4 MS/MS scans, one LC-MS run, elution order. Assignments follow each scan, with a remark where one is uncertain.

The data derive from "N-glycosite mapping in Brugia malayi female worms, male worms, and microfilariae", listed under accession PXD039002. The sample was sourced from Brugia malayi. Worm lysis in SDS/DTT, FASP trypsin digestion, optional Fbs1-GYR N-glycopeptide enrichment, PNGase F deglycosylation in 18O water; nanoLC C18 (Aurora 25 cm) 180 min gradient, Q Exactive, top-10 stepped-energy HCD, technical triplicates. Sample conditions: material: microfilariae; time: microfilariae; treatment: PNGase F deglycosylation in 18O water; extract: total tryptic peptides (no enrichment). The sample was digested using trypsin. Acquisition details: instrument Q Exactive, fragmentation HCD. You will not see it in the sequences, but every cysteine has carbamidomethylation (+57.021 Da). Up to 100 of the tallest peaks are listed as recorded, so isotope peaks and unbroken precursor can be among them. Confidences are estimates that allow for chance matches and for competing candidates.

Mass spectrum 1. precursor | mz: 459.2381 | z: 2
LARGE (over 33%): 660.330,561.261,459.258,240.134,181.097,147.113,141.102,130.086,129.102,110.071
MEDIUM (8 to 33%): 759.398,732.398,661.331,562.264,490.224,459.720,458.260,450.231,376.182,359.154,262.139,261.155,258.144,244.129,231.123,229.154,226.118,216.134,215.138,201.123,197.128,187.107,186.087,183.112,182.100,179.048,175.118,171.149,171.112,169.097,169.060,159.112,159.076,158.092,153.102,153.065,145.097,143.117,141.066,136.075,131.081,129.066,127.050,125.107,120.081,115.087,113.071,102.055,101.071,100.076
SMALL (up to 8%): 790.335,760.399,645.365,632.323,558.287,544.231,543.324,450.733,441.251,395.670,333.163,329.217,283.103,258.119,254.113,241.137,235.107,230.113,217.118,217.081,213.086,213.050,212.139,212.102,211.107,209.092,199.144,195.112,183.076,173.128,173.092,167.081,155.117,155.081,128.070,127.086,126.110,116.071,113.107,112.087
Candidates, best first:
  ASVVANNDK (prob. 99%)
Fragment annotation:
m/z 147.113: y(1)
m/z 262.139: y(2)
m/z 376.182: y(3)
m/z 490.224: y(4)
m/z 561.261: y(5)
m/z 660.330: y(6)
m/z 759.398: y(7)
m/z 159.076: b(2)
m/z 258.144: b(3)
m/z 129.102: y(1)-18
m/z 130.086: y(1)-17
m/z 244.129: y(2)-18
m/z 359.154: y(3)-17
m/z 544.231: y(5)-17
m/z 141.066: b(2)-18
m/z 240.134: b(3)-18
m/z 131.081: a(2)
m/z 450.231: precursor-18^2
m/z 241.137: b(3)-18 iso1
m/z 450.733: precursor-18^2 iso1
m/z 562.264: y(5) iso1
m/z 661.331: y(6) iso1
m/z 760.399: y(7) iso1

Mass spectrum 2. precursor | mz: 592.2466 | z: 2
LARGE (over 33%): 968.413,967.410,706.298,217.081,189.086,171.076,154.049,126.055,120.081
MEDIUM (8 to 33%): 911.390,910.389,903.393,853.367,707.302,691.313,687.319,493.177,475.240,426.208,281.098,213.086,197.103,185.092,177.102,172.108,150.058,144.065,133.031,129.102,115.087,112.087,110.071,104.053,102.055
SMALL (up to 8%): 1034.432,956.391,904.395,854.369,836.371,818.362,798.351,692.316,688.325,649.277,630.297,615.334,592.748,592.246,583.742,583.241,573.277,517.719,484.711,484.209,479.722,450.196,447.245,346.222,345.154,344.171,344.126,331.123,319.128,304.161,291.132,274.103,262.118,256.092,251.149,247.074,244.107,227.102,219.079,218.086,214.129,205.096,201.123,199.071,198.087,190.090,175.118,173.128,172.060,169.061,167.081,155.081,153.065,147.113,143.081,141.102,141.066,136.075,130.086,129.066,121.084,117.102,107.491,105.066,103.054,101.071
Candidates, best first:
  SEGGFGRPDMM (prob. 99%)
Fragment annotation:
m/z 150.058: y(1)
m/z 281.098: y(2)
m/z 493.177: y(4)
m/z 649.277: y(5)
m/z 706.298: y(6)
m/z 853.367: y(7)
m/z 910.389: y(8)
m/z 967.410: y(9)
m/z 484.209: y(9)^2
m/z 217.081: b(2)
m/z 274.103: b(3)
m/z 331.123: b(4)
m/z 691.313: b(7)
m/z 903.393: b(9)
m/z 1034.432: b(10)
m/z 517.719: b(10)^2
m/z 199.071: b(2)-18
m/z 256.092: b(3)-18
m/z 189.086: a(2)
m/z 583.241: precursor-18^2
m/z 592.246: precursor^2
m/z 177.102: int(GF-28)
m/z 185.092: int(PD-28)
m/z 205.096: int(GF)
m/z 213.086: int(PD)
m/z 214.129: int(GR)
m/z 219.079: int(DM-28)
m/z 247.074: int(DM)
m/z 262.118: int(GGF)
m/z 344.126: int(PDM)
m/z 426.208: int(GRPD)
m/z 102.055: Imm-E
m/z 104.053: Imm-M
m/z 112.087: Imm-R-17
m/z 120.081: Imm-F
m/z 121.084: Imm-F iso1
m/z 190.090: a(2) iso1
m/z 218.086: b(2) iso1
m/z 484.711: y(9)^2 iso1
m/z 583.742: precursor-18^2 iso1
m/z 592.748: precursor^2 iso1
m/z 692.316: b(7) iso1
m/z 707.302: y(6) iso1
m/z 854.369: y(7) iso1
m/z 904.395: b(9) iso1
m/z 911.390: y(8) iso1
m/z 968.413: y(9) iso1

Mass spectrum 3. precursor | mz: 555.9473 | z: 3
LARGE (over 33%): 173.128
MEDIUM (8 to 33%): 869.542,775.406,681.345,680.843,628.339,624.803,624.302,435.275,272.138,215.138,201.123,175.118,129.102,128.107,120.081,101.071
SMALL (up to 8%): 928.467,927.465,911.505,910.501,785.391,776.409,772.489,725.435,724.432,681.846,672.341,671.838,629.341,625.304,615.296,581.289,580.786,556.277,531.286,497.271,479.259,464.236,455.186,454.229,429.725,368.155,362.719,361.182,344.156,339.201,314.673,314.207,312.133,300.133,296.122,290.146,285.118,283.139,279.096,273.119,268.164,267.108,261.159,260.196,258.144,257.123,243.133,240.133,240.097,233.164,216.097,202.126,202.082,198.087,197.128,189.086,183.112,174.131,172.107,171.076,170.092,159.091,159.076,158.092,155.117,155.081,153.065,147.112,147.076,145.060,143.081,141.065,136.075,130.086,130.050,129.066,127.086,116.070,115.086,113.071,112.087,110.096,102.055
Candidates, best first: none found

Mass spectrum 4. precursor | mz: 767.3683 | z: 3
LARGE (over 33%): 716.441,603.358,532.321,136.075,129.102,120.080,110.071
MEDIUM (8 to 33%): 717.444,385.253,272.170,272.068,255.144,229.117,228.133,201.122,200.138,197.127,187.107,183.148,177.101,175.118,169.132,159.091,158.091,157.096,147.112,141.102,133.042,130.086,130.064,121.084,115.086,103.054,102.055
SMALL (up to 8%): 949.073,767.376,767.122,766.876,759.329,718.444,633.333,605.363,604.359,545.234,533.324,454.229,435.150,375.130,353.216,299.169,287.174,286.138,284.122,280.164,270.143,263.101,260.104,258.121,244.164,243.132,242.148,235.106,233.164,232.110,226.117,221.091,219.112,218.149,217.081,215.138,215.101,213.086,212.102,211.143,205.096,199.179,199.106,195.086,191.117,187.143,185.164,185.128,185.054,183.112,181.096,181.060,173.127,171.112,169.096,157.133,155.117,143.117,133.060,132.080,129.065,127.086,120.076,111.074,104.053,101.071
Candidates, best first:
  GVECVDVYGFDDDILAFIPR (prob. 99%)
Fragment annotation:
m/z 175.118: y(1)
m/z 272.170: y(2)
m/z 385.253: y(3)
m/z 532.321: y(4)
m/z 603.358: y(5)
m/z 716.441: y(6)
m/z 157.096: b(2)
m/z 286.138: b(3)
m/z 545.234: b(5)
m/z 759.329: b(7)
m/z 158.091: y(1)-17
m/z 255.144: y(2)-17
m/z 129.102: a(2)
m/z 157.133: int(LA-28)
m/z 177.101: int(GF-28)
m/z 183.148: int(IP-28)
m/z 185.128: int(LA)
m/z 187.107: int(VD-28)
m/z 191.117: int(AF-28)
m/z 201.122: int(VE-28)
m/z 205.096: int(GF)
m/z 211.143: int(IP)
m/z 215.101: int(VD)
m/z 219.112: int(AF)
m/z 221.091: int(YG)
m/z 229.117: int(VE)
m/z 232.110: int(CV-28)
m/z 235.106: int(FD-28)
m/z 260.104: int(CV)
m/z 263.101: int(FD)
m/z 375.130: int(CVD)
m/z 435.150: int(GFDD)
m/z 102.055: Imm-E
m/z 120.080: Imm-F
m/z 133.042: Imm-C(cam)
m/z 136.075: Imm-Y
m/z 121.084: Imm-F iso1
m/z 533.324: y(4) iso1
m/z 604.359: y(5) iso1
m/z 605.363: y(5) iso2
m/z 717.444: y(6) iso1
m/z 718.444: y(6) iso2